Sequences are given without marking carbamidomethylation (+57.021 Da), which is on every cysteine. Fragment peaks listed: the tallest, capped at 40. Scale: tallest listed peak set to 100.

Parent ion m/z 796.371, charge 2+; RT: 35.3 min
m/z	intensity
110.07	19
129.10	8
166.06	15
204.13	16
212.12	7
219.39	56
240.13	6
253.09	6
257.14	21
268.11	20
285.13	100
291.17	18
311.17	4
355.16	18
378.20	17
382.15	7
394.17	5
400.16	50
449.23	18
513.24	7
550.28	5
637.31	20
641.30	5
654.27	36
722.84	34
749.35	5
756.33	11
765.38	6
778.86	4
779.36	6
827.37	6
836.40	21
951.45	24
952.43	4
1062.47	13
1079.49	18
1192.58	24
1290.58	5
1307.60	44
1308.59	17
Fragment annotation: 204.13 is y2 +GK, 291.17 is y3 +S, 378.20 is y4 +S, 449.23 is y5 +A, 550.28 is y6 +T, 637.31 is y7 +S, 765.38 is y8 +Q, 836.40 is y9 +A, 1079.49 is y11 +QD, 1192.58 is y12 +L, 1307.60 is y13 +D, 722.84 is y14++ +H, 285.13 is b2 +FH, 400.16 is b3 +D, 513.24 is b4 +L, 641.30 is b5 +Q, 756.33 is b6 +D, 827.37 is b7 +A, 129.10 is y1-H2O, 1062.47 is y11-NH3, 1290.58 is y13-NH3, 382.15 is b3-H2O, 257.14 is a2, 253.09 is int. HD, 110.07 is H immonium
Peptide: FHDLQDAQSTASSGK
Posterior probability: 0.99
Modifications: none
Bonds covered: 13 of 14
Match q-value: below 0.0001
Precursor neutral mass: 1590.727 Da

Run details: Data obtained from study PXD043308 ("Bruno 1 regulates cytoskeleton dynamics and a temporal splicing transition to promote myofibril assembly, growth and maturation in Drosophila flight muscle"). Biological source: Drosophila melanogaster. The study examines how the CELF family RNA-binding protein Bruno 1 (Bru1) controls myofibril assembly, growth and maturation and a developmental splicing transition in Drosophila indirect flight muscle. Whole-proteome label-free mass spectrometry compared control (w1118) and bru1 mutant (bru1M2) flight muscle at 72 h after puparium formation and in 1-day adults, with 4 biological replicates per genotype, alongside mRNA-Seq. The sample: material: flight muscle. Proteins were proteolysed with trypsin. Instrument: Q Exactive HF (fragmentation by HCD).